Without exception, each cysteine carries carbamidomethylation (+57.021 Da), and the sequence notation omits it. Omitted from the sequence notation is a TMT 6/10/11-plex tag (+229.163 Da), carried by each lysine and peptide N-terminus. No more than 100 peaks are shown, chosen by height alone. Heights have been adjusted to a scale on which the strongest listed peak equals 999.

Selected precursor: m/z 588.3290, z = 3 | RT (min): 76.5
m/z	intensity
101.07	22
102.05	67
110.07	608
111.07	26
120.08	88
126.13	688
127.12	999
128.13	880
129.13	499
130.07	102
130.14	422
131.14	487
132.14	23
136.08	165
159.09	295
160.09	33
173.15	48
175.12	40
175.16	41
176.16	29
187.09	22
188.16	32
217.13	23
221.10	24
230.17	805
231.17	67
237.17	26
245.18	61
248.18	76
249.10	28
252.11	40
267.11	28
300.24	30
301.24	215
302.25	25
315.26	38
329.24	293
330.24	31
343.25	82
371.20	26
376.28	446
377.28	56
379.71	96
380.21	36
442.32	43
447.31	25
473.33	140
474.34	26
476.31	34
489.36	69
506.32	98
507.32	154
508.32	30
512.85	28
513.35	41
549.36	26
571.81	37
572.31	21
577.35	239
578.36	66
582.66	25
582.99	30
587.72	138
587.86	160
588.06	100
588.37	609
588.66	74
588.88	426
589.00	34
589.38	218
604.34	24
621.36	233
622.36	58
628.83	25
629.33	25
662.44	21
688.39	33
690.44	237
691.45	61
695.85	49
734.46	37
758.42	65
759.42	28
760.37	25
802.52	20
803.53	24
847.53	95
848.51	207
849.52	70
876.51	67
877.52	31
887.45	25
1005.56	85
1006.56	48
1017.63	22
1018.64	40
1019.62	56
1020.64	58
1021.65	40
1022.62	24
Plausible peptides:
#1 IYAIWEHNMK, 0.99
Theoretical neutral mass: 1761.9642 Da
Backbone bonds with an ion: 9 of 9
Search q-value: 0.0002
Source protein: Apolipoprotein B (APOB, A0A8I3S4D1)
Protein positions: 3429-3438
Annotated peaks:
y1	376.28
y2	507.32
y3	621.36
y4	758.42
y4^2	379.71
y5	887.45
b1	343.25
b2	506.32
b3	577.35
b4	690.44
b5	876.51
b6	1005.56
b7^2	571.81
b8^2	628.83
y3-NH3	604.34
y4-NH3^2	371.20
a1	315.26
a3	549.36
a4	662.44
prec-NH3^3	582.66
int EH-H2O	249.10
int HN	252.11
int EH	267.11
immonium E	102.05
immonium H	110.07
immonium Y	136.08
immonium W	159.09
whole tag	230.17
reporter	126.13
reporter	127.12
reporter	128.13
reporter	129.13
reporter	130.14
reporter	131.14
immonium H+i	111.07
reporter+i	132.14
immonium W+i	160.09
whole tag+i	231.17
y1+i	377.28
y4^2+i	380.21
y2+i	508.32
b7^2+i	572.31
b3+i	578.36
prec-NH3^3+i	582.99
y3+i	622.36
b8^2+i	629.33
b4+i	691.45
y4+i	759.42
b5+i	877.52
b6+i	1006.56

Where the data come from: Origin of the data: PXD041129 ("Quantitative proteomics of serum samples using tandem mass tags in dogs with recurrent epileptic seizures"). Derived from Canis lupus. Conditions of this sample: material: serum. The protein sample was treated with trypsin for digestion. These spectra were measured on Q Exactive.